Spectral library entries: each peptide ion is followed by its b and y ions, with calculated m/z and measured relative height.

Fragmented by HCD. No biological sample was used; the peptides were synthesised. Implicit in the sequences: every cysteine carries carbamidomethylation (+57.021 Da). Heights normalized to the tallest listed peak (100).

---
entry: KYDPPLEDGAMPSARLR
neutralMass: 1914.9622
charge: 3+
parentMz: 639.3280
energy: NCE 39
ms2:
- x: 175.119
  int: 100
  ion: "y1"
- x: 288.203
  int: 17
  ion: "y2"
- x: 350.217
  int: 8
  ion: "y6²⁺"
- x: 407.193
  int: 13
  ion: "b3"
- x: 415.737
  int: 4
  ion: "y7²⁺"
- x: 479.766
  int: 47
  ion: "y9²⁺"
- x: 537.280
  int: 10
  ion: "y10²⁺"
- x: 601.801
  int: 5
  ion: "y11²⁺"
- x: 658.343
  int: 11
  ion: "y12²⁺"
- x: 699.426
  int: 13
  ion: "y6"
- x: 706.869
  int: 26
  ion: "y13²⁺"
- x: 755.396
  int: 39
  ion: "y14²⁺"
- x: 958.525
  int: 9
  ion: "y9"
- x: 1073.552
  int: 5
  ion: "y10"

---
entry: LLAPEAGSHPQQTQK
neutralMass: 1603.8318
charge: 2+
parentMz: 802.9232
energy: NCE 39
ms2:
- x: 147.113
  int: 15
  ion: "y1"
- x: 227.175
  int: 79
  ion: "b2"
- x: 275.171
  int: 7
  ion: "y2"
- x: 298.213
  int: 6
  ion: "b3"
- x: 376.219
  int: 16
  ion: "y3"
- x: 487.259
  int: 13
  ion: "b10²⁺"
- x: 504.278
  int: 13
  ion: "y4"
- x: 541.273
  int: 3
  ion: "y10²⁺"
- x: 605.794
  int: 2
  ion: "y11²⁺"
- x: 615.317
  int: 11
  ion: "b12²⁺"
- x: 632.336
  int: 7
  ion: "y5"
- x: 654.321
  int: 12
  ion: "y12²⁺"
- x: 729.389
  int: 100
  ion: "y6"
- x: 866.448
  int: 6
  ion: "y7"
- x: 953.480
  int: 5
  ion: "y8"
- x: 1010.501
  int: 12
  ion: "y9"
- x: 1081.538
  int: 16
  ion: "y10"
- x: 1210.581
  int: 7
  ion: "y11"
- x: 1307.634
  int: 11
  ion: "y12"
- x: 1378.671
  int: 2
  ion: "y13"

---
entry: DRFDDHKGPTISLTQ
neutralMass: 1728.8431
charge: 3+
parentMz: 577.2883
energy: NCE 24
ms2:
- x: 147.076
  int: 89
  ion: "y1"
- x: 248.124
  int: 54
  ion: "y2"
- x: 361.208
  int: 2
  ion: "y3"
- x: 393.662
  int: 1
  ion: "b6²⁺"
- x: 419.204
  int: 1
  ion: "b3"
- x: 448.240
  int: 3
  ion: "y4"
- x: 457.709
  int: 8
  ion: "b7²⁺"
- x: 486.220
  int: 1
  ion: "b8²⁺"
- x: 534.231
  int: 6
  ion: "b4"
- x: 541.304
  int: 2
  ion: "y10²⁺"
- x: 585.270
  int: 3
  ion: "b10²⁺"
- x: 598.817
  int: 3
  ion: "y11²⁺"
- x: 641.812
  int: 15
  ion: "b11²⁺"
- x: 649.258
  int: 8
  ion: "b5"
- x: 685.328
  int: 19
  ion: "b12²⁺"
- x: 741.870
  int: 82
  ion: "b13²⁺"
- x: 786.317
  int: 4
  ion: "b6"
- x: 792.394
  int: 100
  ion: "b14²⁺"
- x: 816.446
  int: 1
  ion: "y8"
- x: 914.411
  int: 1
  ion: "b7"
- x: 944.541
  int: 1
  ion: "y9"

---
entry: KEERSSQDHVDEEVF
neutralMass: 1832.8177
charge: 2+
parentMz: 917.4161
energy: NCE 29
ms2:
- x: 166.086
  int: 1
  ion: "y1"
- x: 258.145
  int: 1
  ion: "b2"
- x: 265.155
  int: 3
  ion: "y2"
- x: 387.187
  int: 1
  ion: "b3"
- x: 394.197
  int: 1
  ion: "y3"
- x: 480.723
  int: 1
  ion: "b8²⁺"
- x: 523.240
  int: 2
  ion: "y4"
- x: 543.289
  int: 2
  ion: "b4"
- x: 549.252
  int: 10
  ion: "b9²⁺"
- x: 598.786
  int: 15
  ion: "b10²⁺"
- x: 630.321
  int: 1
  ion: "b5"
- x: 638.267
  int: 1
  ion: "y5"
- x: 656.300
  int: 30
  ion: "b11²⁺"
- x: 717.353
  int: 1
  ion: "b6"
- x: 720.821
  int: 25
  ion: "b12²⁺"
- x: 724.326
  int: 1
  ion: "y12²⁺"
- x: 737.335
  int: 1
  ion: "y6"
- x: 785.342
  int: 100
  ion: "b13²⁺"
- x: 788.847
  int: 4
  ion: "y13²⁺"
- x: 834.877
  int: 96
  ion: "b14²⁺"
- x: 845.411
  int: 4
  ion: "b7"
- x: 853.369
  int: 2
  ion: "y14²⁺"
- x: 874.394
  int: 9
  ion: "y7"
- x: 960.438
  int: 16
  ion: "b8"
- x: 989.421
  int: 1
  ion: "y8"
- x: 1097.497
  int: 5
  ion: "b9"
- x: 1196.565
  int: 6
  ion: "b10"
- x: 1311.592
  int: 2
  ion: "b11"
- x: 1440.635
  int: 1
  ion: "b12"

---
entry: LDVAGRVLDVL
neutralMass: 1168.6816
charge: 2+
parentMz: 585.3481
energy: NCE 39
ms2:
- x: 132.102
  int: 23
  ion: "y1"
- x: 229.118
  int: 52
  ion: "b2"
- x: 231.170
  int: 10
  ion: "y2"
- x: 328.187
  int: 15
  ion: "b3"
- x: 356.211
  int: 2
  ion: "b7²⁺"
- x: 399.224
  int: 1
  ion: "b4"
- x: 612.346
  int: 47
  ion: "b6"
- x: 711.415
  int: 68
  ion: "b7"
- x: 714.451
  int: 2
  ion: "y6"
- x: 771.472
  int: 29
  ion: "y7"
- x: 824.499
  int: 8
  ion: "b8"
- x: 842.509
  int: 54
  ion: "y8"
- x: 939.526
  int: 100
  ion: "b9"
- x: 941.578
  int: 34
  ion: "y9"
- x: 1038.594
  int: 6
  ion: "b10"
- x: 1056.605
  int: 25
  ion: "y10"

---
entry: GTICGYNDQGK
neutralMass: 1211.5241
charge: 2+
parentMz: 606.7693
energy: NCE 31
ms2:
- x: 147.113
  int: 12
  ion: "y1"
- x: 159.076
  int: 8
  ion: "b2"
- x: 204.134
  int: 12
  ion: "y2"
- x: 332.193
  int: 14
  ion: "y3"
- x: 432.191
  int: 3
  ion: "b4"
- x: 447.220
  int: 12
  ion: "y4"
- x: 471.193
  int: 22
  ion: "y8²⁺"
- x: 527.735
  int: 7
  ion: "y9²⁺"
- x: 561.263
  int: 19
  ion: "y5"
- x: 724.326
  int: 18
  ion: "y6"
- x: 781.348
  int: 100
  ion: "y7"
- x: 941.378
  int: 89
  ion: "y8"
- x: 1054.462
  int: 8
  ion: "y9"

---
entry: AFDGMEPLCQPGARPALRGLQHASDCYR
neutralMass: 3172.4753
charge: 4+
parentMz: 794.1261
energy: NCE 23
ms2:
- x: 175.119
  int: 1
  ion: "y1"
- x: 219.113
  int: 10
  ion: "b2"
- x: 334.140
  int: 6
  ion: "b3"
- x: 346.147
  int: 1
  ion: "y8³⁺"
- x: 391.161
  int: 4
  ion: "b4"
- x: 498.213
  int: 3
  ion: "y3"
- x: 522.202
  int: 5
  ion: "b5"
- x: 651.244
  int: 8
  ion: "b6"
- x: 675.678
  int: 3
  ion: "y18³⁺"
- x: 718.364
  int: 5
  ion: "y19³⁺"
- x: 771.708
  int: 3
  ion: "y20³⁺"
- x: 809.402
  int: 2
  ion: "y21³⁺"
- x: 822.407
  int: 1
  ion: "y14²⁺"
- x: 841.753
  int: 100
  ion: "y22³⁺"
- x: 861.381
  int: 1
  ion: "b8"
- x: 884.768
  int: 38
  ion: "y23³⁺"
- x: 928.448
  int: 8
  ion: "y24³⁺"
- x: 947.455
  int: 14
  ion: "y25³⁺"
- x: 985.797
  int: 23
  ion: "y26³⁺"
- x: 1034.820
  int: 1
  ion: "y27³⁺"
- x: 1077.043
  int: 1
  ion: "y19²⁺"
- x: 1149.470
  int: 1
  ion: "b10"
- x: 1149.511
  int: 1
  ion: "y9"

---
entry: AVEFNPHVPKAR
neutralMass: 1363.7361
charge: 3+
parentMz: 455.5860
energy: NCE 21
ms2:
- x: 171.113
  int: 16
  ion: "b2"
- x: 300.155
  int: 2
  ion: "b3"
- x: 402.746
  int: 9
  ion: "y7²⁺"
- x: 447.224
  int: 1
  ion: "b4"
- x: 459.767
  int: 3
  ion: "y8²⁺"
- x: 471.304
  int: 6
  ion: "y4"
- x: 533.301
  int: 18
  ion: "y9²⁺"
- x: 597.823
  int: 100
  ion: "y10²⁺"
- x: 647.357
  int: 5
  ion: "y11²⁺"
- x: 804.484
  int: 4
  ion: "y7"